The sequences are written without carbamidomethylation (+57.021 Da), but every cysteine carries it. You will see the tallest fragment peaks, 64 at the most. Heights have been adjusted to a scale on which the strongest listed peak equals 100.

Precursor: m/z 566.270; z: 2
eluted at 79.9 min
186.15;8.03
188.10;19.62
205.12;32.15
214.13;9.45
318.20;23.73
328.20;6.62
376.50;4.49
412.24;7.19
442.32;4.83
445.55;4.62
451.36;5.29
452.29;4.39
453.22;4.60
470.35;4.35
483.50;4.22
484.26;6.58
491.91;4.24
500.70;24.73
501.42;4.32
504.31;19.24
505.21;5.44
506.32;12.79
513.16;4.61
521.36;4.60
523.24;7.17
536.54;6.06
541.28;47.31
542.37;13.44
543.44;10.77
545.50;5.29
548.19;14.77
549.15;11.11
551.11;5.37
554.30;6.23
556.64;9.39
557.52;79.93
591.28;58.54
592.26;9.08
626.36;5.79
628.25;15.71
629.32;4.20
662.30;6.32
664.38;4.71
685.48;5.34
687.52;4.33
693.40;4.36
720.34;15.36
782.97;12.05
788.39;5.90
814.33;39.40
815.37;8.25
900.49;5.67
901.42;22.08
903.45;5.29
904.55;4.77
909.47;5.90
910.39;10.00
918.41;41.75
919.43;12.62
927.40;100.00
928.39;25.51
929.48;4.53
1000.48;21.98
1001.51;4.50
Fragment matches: y1 +W 205.12 | y2 +L 318.20 | y4 +GE 504.31 | y5 +S 591.28 | y6 +E 720.34 | y8 +PT 918.41 | b2 +NV 214.13 | b4 +PT 412.24 | b5 +E 541.28 | b6 +S 628.25 | b8 +GE 814.33 | b9 +L 927.40 | y1-NH3 188.10 | y8-H2O 900.49 | b5-H2O 523.24 | b9-H2O 909.47 | b9-NH3 910.39 | a2 186.15 | p-H2O^2 557.52 | y4+i 505.21 | b5+i 542.37 | y5+i 592.26 | b6+i 629.32 | b8+i 815.37 | y8+i 919.43 | b9+i 928.39
Top candidate: NVPTESGELW
Assignment confidence: 99%
Could also be: none
Chemical formula: C50H74N12O18
Calculated monoisotopic mass: 1130.5244 Da
Bonds covered: 6 of 9
From protein: Pepsin A-5 (PGA5, P0DJD9)
Position in protein: 352-361
Observed mass: 1130.525 Da

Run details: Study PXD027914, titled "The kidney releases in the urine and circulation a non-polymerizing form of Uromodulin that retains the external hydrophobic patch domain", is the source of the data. The sample was sourced from Homo sapiens. Experimental condition: method: Orbitrap Fusion Lumos, chymotrypsin digest, CID. Enzyme: chymotrypsin. Fragmentation technique: CID. Fragment masses are of low resolution, good to about 0.5 m/z.